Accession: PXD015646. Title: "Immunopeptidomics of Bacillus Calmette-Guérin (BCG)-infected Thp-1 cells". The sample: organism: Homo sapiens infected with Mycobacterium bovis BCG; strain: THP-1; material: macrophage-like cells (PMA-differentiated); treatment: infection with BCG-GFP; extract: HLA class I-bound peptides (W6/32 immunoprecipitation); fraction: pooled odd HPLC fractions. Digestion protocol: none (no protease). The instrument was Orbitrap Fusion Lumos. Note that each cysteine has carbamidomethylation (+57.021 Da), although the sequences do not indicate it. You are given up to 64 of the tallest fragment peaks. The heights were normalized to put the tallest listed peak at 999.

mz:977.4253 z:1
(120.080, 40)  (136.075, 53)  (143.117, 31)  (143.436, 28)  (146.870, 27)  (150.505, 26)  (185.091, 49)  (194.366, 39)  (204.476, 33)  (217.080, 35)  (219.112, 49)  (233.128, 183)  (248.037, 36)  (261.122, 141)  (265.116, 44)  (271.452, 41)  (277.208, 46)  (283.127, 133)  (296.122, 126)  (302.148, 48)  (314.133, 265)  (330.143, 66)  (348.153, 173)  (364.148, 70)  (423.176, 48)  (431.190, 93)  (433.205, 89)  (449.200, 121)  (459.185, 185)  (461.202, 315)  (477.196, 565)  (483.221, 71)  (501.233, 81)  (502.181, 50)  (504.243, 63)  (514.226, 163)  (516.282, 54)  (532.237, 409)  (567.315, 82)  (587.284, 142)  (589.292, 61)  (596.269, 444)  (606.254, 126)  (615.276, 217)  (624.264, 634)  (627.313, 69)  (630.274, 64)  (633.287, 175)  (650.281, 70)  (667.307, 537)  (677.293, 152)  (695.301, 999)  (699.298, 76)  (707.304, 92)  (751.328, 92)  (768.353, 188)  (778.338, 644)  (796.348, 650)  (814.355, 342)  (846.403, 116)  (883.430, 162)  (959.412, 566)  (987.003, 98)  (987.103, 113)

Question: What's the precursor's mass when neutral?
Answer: The m/z less the proton mass (1.00728), all multiplied by 1, is 976.418 Da.

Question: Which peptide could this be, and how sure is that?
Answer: YPSEFATY [0.99]

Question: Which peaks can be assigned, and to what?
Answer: 120.080 = imm. F; 136.075 = imm. Y; 185.091 = int(PS); 217.080 = int(SE); 219.112 = int(FA); 233.128 = a2; 261.122 = b2; 265.116 = y2-H2O; 283.127 = y2; 296.122 = int(PSE-H2O); 314.133 = int(PSE); 348.153 = b3; 364.148 = int(SEF); 449.200 = a4; 459.185 = b4-H2O; 461.202 = int(PSEF); 477.196 = b4; 483.221 = y4-H2O; 501.233 = y4; 532.237 = int(PSEFA); 596.269 = a5; 606.254 = b5-H2O; 624.264 = b5; 630.274 = y5; 633.287 = int(PSEFAT); 667.307 = a6; 677.293 = b6-H2O; 695.301 = b6; 699.298 = y6-H2O; 768.353 = a7; 778.338 = b7-H2O; 796.348 = b7; 814.355 = y7; 959.412 = precursor-H2O

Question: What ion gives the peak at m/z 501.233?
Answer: Ion: y4. m/z: 501.233. Corresponds to the last 4 residues (FATY), charge 1+.

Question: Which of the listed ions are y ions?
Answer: y2, y4, y5 and y7.

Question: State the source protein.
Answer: Casein kinase I isoform delta (CSNK1D, P48730, Homo sapiens), residues 244 to 251.

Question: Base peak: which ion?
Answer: m/z 695.301 is identified as b6, representing the first 6 residues (YPSEFA), charge 1+.